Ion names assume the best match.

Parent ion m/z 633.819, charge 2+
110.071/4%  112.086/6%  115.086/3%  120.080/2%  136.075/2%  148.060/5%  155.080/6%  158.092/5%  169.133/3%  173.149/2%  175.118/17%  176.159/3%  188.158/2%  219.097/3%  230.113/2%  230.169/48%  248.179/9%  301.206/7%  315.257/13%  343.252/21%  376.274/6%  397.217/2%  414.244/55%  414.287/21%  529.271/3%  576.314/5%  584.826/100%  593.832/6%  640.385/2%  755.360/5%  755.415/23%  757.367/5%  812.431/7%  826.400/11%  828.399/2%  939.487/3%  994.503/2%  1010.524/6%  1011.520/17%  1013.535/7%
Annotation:
mz,ion
112.086,R-NH3 immonium
158.092,y1-NH3
175.118,y1
230.169,tag ion
315.257,a1
343.252,b1
414.244,y4-H3PO4
414.287,b2
529.271,y5-H3PO4
584.826,p-H3PO4++
640.385,b4
755.360,y7-H3PO4
755.415,b5
812.431,b6
826.400,y8-H3PO4
Sequences that fit:
#1 [+229.1629]-IAPEDGIS[+79.9663]R 0.99
Modified residues: a TMT 6/10/11-plex tag on the N-terminus and phosphorylation on S8 | Elemental formula: C48[13C]4H89N13[15N]O20P | Calculated mass: 1265.6220 Da | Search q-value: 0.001 | Taxon: Chlamydomonas reinhardtii | Measured neutral mass: 1265.623 Da | Residues the ladder does not order: P3-E4, I7-S8

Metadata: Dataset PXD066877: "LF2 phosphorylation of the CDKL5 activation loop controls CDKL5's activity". Sample organism: Chlamydomonas reinhardtii. The study asks how the kinase CDKL5 (LF5) is activated by LF2 and how its loss changes cilia in Chlamydomonas. Purified flagella from wild type and lf5 mutant cells, along with CDKL5 mutant and rescued strains, were compared by TMT-labelled proteomics and phosphoproteomics. Each run holds a TMT mix of several strains. The protein sample was treated with trypsin for digestion. Ions fragmented via HCD.